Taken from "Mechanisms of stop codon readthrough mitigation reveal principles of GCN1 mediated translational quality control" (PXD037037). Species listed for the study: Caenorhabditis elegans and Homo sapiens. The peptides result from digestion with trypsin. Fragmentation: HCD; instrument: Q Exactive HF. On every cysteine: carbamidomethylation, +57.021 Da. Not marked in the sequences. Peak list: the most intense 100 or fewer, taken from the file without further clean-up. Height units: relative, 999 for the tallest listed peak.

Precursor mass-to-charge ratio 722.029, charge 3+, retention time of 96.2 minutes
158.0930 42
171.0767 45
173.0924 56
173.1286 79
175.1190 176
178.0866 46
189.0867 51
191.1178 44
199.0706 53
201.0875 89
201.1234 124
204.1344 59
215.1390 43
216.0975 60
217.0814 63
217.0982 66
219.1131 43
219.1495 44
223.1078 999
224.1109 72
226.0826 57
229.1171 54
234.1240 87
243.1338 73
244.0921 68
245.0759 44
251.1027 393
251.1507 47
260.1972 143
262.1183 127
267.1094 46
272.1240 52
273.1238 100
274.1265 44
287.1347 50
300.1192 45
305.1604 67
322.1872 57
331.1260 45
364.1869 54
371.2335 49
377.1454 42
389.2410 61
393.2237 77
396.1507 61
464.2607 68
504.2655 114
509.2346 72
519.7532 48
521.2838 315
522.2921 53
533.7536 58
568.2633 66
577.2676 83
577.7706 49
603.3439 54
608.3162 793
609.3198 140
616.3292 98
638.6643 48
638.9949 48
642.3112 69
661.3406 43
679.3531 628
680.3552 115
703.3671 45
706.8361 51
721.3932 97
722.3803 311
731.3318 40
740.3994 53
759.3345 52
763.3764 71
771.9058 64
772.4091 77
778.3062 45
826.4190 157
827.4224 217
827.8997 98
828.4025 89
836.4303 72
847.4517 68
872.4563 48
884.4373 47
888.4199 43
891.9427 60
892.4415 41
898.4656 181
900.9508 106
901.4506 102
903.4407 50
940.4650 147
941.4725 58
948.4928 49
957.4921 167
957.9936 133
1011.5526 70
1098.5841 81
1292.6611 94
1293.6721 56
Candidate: SYLEEHLGHSIASHVDELK
Confidence: almost certain
Modifications: none
Formula: C95H146N26O32
Calculated mass: 2163.0596 Da
Bond coverage: 15 of 18
Source protein: Large ribosomal subunit protein mL49 (mrpl-49, Q21939)
Residues: 147-165
Species: Caenorhabditis elegans
Precursor neutral mass: 2163.065 Da
Identified fragments: {"260.20": "y2", "389.24": "y3", "504.27": "y4", "603.34": "y5", "740.40": "y6", "827.42": "y7", "898.47": "y8", "1011.55": "y9", "1098.58": "y10", "1292.66": "y12", "703.37": "y13 2+", "771.91": "y14 2+", "836.43": "y15 2+", "900.95": "y16 2+", "957.49": "y17 2+", "638.66": "y17 3+", "251.10": "b2", "364.19": "b3", "759.33": "b6", "533.75": "b9 2+", "577.27": "b10 2+", "888.42": "b16 2+", "371.23": "y3-H2O", "891.94": "y16-H2O 2+", "948.49": "y17-H2O 2+", "568.26": "b10-H2O 2+", "223.11": "a2", "396.15": "int(EEH)", "509.23": "int(LEEH)", "224.11": "a2 M+1", "577.77": "b10 2+ M+1", "638.99": "y17 3+ M+1", "772.41": "y14 2+ M+1", "892.44": "y16-H2O 2+ M+1", "901.45": "y16 2+ M+1", "957.99": "y17 2+ M+1", "1293.67": "y12 M+1"}
Likely also present: FNDGTQDETSENFASGAAFR/3 at m/z 721.98, with y1 175.12, b2 262.12, y2 322.19, b3 377.15, y3 393.22, y4 464.26, y5 521.28, y6 608.32, y7 679.35, b7 778.31, y8 826.42, y9 940.47